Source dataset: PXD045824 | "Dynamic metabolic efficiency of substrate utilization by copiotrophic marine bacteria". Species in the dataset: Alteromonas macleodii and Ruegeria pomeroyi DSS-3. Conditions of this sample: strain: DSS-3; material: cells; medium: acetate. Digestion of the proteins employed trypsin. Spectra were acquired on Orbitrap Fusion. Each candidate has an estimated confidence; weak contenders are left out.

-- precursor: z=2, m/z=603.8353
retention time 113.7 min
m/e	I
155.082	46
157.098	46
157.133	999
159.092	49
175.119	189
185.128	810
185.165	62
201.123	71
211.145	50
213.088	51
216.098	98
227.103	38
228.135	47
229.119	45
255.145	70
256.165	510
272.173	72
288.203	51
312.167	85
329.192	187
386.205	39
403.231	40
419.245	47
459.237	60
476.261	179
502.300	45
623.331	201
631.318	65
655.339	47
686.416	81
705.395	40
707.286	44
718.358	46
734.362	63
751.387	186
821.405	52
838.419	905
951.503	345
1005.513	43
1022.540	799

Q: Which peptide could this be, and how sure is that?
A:
  AIALSQFFGPR: 99%

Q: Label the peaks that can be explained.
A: 155.082 internal-GP | 157.133 a2 | 175.119 y1 | 185.128 b2 | 201.123 internal-LS | 216.098 internal-SQ | 255.145 y2-17 | 256.165 b3 | 272.173 y2 | 312.167 y5(2+) | 329.192 y3 | 459.237 y4-17 | 476.261 y4 | 623.331 y5 | 734.362 y6-17 | 751.387 y6 | 838.419 y7 | 951.503 y8 | 1005.513 y9-17 | 1022.540 y9
Looks chimeric with: AAVQEGVVVGGGVALVQAGK (3+), giving 403.231 y4 | 502.300 y5 | 655.339 b7 | 686.416 y7